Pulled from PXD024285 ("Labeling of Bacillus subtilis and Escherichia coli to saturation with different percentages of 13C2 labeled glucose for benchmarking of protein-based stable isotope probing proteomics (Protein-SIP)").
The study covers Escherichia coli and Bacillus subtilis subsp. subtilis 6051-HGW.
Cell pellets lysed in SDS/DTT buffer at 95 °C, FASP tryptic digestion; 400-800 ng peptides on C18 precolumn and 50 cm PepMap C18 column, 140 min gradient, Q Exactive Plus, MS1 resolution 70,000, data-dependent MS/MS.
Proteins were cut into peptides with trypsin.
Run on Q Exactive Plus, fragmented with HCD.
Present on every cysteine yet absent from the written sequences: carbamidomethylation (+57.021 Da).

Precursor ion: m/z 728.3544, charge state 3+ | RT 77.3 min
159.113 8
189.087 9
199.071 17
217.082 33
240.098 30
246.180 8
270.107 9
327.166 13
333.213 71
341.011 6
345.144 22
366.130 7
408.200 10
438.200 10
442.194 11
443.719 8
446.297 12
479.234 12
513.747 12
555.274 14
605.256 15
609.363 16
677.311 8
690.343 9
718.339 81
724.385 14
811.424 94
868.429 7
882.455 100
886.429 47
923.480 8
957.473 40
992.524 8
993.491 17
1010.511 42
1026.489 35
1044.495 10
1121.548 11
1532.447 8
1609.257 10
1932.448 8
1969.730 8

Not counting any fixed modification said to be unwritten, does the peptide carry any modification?
No, none to report.

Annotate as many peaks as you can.
189.087 internal-TD-CO | 199.071 internal-TD-H2O | 217.082 internal-TD | 246.180 y2 | 327.166 internal-PQT | 333.213 y3 | 366.130 internal-SDY | 442.194 internal-PQTD | 446.297 y4 | 555.274 b5 | 605.256 internal-PQTDY | 609.363 y5 | 690.343 a6 | 718.339 b6 | 724.385 y6 | 811.424 y7 | 868.429 b8-H2O | 882.455 y8 | 886.429 b8 | 957.473 b9 | 993.491 y9-NH3 | 1010.511 y9 | 1026.489 b10-H2O | 1044.495 b10 | 1121.548 y10-H2O

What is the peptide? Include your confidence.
{"LPQTDYPAASEQASDYISVK": "firm, 98%"}